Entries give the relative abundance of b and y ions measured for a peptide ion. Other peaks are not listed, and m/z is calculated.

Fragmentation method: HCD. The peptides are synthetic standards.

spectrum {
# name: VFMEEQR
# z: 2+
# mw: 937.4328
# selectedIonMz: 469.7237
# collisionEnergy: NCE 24
m/z | интенсивность | отнесение
----- | ----- | -----
175.119 | 38 | y1
247.144 | 326 | b2
303.178 | 52 | y2
346.655 | 73 | y5 2+
378.185 | 19 | b3
420.189 | 107 | y6 2+
432.220 | 76 | y3
561.263 | 247 | y4
692.303 | 999 | y5
839.372 | 256 | y6
}

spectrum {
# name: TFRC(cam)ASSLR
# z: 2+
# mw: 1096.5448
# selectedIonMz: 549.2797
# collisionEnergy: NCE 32
m/z | интенсивность | отнесение
----- | ----- | -----
175.119 | 999 | y1
249.123 | 165 | b2
288.203 | 76 | y2
375.235 | 57 | y3
405.224 | 189 | b3
405.682 | 28 | b7 2+
425.222 | 137 | y7 2+
462.267 | 139 | y4
498.756 | 155 | y8 2+
533.304 | 252 | y5
565.255 | 50 | b4
636.292 | 67 | b5
693.335 | 702 | y6
723.324 | 122 | b6
810.356 | 401 | b7
923.440 | 374 | b8
}

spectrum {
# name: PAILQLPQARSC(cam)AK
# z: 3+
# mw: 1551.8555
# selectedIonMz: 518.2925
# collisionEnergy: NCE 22
m/z | интенсивность | отнесение
----- | ----- | -----
147.113 | 26 | y1
169.097 | 593 | b2
218.150 | 6 | y2
282.181 | 355 | b3
346.679 | 6 | y6 2+
395.265 | 119 | b4
459.235 | 233 | y8 2+
465.213 | 7 | y4
515.777 | 290 | y9 2+
523.324 | 72 | b5
579.806 | 561 | y10 2+
621.314 | 7 | y5
636.348 | 915 | y11 2+
668.364 | 14 | b12 2+
692.351 | 10 | y6
692.890 | 999 | y12 2+
703.882 | 17 | b13 2+
728.409 | 455 | y13 2+
917.462 | 60 | y8
1030.546 | 8 | y9
}

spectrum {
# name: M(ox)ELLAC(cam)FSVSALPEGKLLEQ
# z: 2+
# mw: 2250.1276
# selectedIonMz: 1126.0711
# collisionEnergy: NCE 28
m/z | интенсивность | отнесение
----- | ----- | -----
147.076 | 79 | y1
276.119 | 31 | y2
277.085 | 433 | b2
390.169 | 858 | b3
502.287 | 31 | y4
503.253 | 227 | b4
574.291 | 164 | b5
630.382 | 41 | y5
687.404 | 175 | y6
734.321 | 72 | b6
816.446 | 41 | y7
881.390 | 72 | b7
913.499 | 999 | y8
968.422 | 41 | b8
1026.583 | 161 | y9
1067.490 | 24 | b9
1097.620 | 67 | y10
1184.652 | 240 | y11
1225.559 | 19 | b11
1283.721 | 49 | y12
1370.753 | 101 | y13
1517.821 | 61 | y14
1677.852 | 92 | y15
1748.889 | 86 | y16
1749.855 | 70 | b16
1861.973 | 23 | y17
1976.023 | 16 | b18
}

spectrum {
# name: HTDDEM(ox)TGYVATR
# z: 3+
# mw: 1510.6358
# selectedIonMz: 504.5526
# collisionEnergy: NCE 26
m/z | интенсивность | отнесение
----- | ----- | -----
175.119 | 87 | y1
223.640 | 66 | y4 2+
239.114 | 70 | b2
276.167 | 96 | y2
305.171 | 85 | y5 2+
347.204 | 648 | y3
354.141 | 44 | b3
373.127 | 266 | b6 2+
384.206 | 34 | y7 2+
423.650 | 126 | b7 2+
446.272 | 999 | y4
452.161 | 53 | b8 2+
469.168 | 181 | b4
598.210 | 412 | b5
609.336 | 584 | y5
666.357 | 589 | y6
745.246 | 225 | b6
767.405 | 396 | y7
846.293 | 41 | b7
903.315 | 322 | b8
1066.378 | 133 | b9
}

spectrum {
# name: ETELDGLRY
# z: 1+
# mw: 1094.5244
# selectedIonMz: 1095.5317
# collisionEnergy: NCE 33
m/z | интенсивность | отнесение
----- | ----- | -----
231.098 | 20 | b2
338.182 | 22 | y2
360.140 | 49 | b3
451.266 | 13 | y3
508.288 | 999 | y4
588.251 | 15 | b5
623.315 | 29 | y5
645.273 | 30 | b6
736.399 | 126 | y6
758.357 | 16 | b7
865.441 | 10 | y7
914.458 | 131 | b8
966.489 | 96 | y8
}

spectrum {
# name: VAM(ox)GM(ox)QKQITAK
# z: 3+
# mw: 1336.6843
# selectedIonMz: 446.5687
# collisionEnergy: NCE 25
m/z | интенсивность | отнесение
----- | ----- | -----
147.113 | 31 | y1
171.113 | 129 | b2
218.150 | 27 | y2
318.148 | 23 | b3
319.198 | 30 | y3
344.721 | 5 | y6 2+
408.751 | 2 | y7 2+
432.282 | 18 | y4
453.712 | 4 | b8 2+
482.268 | 12 | y8 2+
510.254 | 2 | b9 2+
510.779 | 232 | y9 2+
522.205 | 1 | b5
560.340 | 23 | y5
584.297 | 724 | y10 2+
619.815 | 999 | y11 2+
688.435 | 8 | y6
778.359 | 2 | b7
816.494 | 8 | y7
906.417 | 2 | b8
1020.551 | 11 | y9
}

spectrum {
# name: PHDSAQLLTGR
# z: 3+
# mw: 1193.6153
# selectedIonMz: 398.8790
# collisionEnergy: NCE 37
m/z | интенсивность | отнесение
----- | ----- | -----
175.119 | 404 | y1
175.577 | 7 | b3 2+
219.093 | 70 | b4 2+
223.640 | 8 | y4 2+
232.140 | 230 | y2
235.119 | 682 | b2
254.611 | 31 | b5 2+
333.188 | 999 | y3
350.146 | 281 | b3
437.178 | 273 | b4
446.272 | 831 | y4
508.215 | 313 | b5
559.356 | 353 | y5
636.274 | 256 | b6
687.415 | 11 | y6
749.358 | 46 | b7
}